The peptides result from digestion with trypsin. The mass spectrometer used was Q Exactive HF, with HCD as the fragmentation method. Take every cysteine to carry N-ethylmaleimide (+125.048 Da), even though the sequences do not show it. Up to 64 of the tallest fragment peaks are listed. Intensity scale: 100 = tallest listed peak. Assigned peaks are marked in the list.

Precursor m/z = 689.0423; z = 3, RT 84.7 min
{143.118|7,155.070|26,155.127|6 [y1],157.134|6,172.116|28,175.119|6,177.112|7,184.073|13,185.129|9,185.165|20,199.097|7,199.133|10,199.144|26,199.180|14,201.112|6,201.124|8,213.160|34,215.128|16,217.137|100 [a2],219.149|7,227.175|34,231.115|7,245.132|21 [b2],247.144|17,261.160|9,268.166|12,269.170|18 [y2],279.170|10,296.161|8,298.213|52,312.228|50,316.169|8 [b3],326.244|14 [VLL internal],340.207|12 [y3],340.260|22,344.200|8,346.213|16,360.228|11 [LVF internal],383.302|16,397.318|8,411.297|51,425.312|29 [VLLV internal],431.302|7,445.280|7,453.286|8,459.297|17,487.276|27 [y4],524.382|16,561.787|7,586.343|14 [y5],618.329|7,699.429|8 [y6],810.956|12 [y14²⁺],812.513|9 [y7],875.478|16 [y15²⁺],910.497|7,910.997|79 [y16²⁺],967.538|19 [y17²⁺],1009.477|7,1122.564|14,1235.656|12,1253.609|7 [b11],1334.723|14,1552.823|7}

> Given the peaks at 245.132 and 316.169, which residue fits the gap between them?
The residue mass of alanine (A) is 71.037, which matches the gap of 71.037.

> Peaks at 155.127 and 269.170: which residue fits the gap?
Observed 114.043, residue mass 114.043, matched to asparagine (N).

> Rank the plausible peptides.
MLAEDELR[+10.0083]DAVLLVFANK[+8.0142]
ID confidence: 99%

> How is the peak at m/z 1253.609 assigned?
Assignment for m/z 1253.609: b11, i.e. the first 11 residues (MLAEDELRDAV), charge 1+.

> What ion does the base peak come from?
The peak at m/z 217.137 is a2: the first 2 residues (ML), charge 1+, minus CO.

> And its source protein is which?
ADP-ribosylation factor 1-like 2 (arf-1, Q10943), residues 110 to 127.